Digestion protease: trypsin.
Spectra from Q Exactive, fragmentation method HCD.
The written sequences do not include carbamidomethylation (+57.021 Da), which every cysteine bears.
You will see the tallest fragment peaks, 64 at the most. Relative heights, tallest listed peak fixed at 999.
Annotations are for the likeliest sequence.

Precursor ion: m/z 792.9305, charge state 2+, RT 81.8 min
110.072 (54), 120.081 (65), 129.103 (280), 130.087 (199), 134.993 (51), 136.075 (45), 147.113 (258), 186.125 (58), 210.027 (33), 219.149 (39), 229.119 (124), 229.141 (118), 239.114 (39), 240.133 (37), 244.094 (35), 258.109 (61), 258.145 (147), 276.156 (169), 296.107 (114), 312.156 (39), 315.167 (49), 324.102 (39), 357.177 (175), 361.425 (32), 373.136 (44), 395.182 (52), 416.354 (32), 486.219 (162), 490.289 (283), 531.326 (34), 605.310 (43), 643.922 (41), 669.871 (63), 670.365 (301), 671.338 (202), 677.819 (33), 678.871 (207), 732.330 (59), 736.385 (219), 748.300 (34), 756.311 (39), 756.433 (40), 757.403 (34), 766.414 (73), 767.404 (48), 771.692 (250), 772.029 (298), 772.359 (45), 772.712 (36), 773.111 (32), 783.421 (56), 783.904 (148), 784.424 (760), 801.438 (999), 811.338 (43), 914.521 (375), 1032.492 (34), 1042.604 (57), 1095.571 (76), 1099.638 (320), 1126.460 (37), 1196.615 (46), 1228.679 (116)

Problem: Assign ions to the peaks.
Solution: y1 = 147.113, y2 = 276.156, y4 = 490.289, y5 = 605.310, y7 = 801.438, y8 = 914.521, y10 = 1099.638, y11 = 1228.679, y12++ = 678.871, y13++ = 736.385, b2 = 229.119, b3 = 357.177, b4 = 486.219, b6 = 671.338, b7 = 784.424, b10 = 1095.571, b11 = 1196.615, y1-H2O = 129.103, y1-NH3 = 130.087, y2-H2O = 258.145, y7-H2O = 783.421, y12-H2O++ = 669.871, y12-NH3++ = 670.365, b7-H2O = 766.414, int(GK) = 186.125, int(DQ) = 244.094, int(QE) = 258.109, int(PVD) = 312.156, int(EGK) = 315.167, int(DQE) = 373.136

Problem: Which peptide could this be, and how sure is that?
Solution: IDQEGKIPVDTLEK
P(correct): 0.99
Also possible: nothing close

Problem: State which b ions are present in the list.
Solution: b2, b3, b4, b6, b7, b10 and b11.

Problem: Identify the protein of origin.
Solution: Complex I assembly factor ACAD9, mitochondrial (Acad9, Q8JZN5), residues 91 to 104.

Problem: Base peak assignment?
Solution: m/z 801.438 represents y7, namely the last 7 residues (PVDTLEK), charge 1+.